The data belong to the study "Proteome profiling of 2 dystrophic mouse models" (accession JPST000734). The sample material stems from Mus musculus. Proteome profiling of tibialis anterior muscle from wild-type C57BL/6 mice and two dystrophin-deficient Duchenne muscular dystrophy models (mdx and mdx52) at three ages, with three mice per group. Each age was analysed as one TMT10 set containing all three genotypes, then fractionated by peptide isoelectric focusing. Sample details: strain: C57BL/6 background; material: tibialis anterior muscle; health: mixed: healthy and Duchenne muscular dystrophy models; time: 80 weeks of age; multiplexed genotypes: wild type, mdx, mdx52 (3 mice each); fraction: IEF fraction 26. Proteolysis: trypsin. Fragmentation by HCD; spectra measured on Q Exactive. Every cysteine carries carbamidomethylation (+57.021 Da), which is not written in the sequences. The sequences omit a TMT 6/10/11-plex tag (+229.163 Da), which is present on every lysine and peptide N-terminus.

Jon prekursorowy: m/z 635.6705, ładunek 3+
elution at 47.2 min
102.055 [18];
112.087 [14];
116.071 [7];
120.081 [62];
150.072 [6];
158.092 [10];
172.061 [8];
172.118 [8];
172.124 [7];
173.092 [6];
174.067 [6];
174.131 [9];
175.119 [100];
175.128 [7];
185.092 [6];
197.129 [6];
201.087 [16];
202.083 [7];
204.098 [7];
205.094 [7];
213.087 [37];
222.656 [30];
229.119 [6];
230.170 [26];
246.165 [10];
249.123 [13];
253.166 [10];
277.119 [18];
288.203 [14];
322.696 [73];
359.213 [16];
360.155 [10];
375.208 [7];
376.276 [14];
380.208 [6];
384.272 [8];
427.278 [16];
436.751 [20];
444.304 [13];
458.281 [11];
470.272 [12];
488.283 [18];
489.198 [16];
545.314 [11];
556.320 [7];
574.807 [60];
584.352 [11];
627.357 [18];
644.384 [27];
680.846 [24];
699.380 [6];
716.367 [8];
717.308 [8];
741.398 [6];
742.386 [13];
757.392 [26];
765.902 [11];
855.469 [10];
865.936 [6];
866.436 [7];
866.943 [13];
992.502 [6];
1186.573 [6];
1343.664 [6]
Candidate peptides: no confident match
Observed mass: 1903.990 Da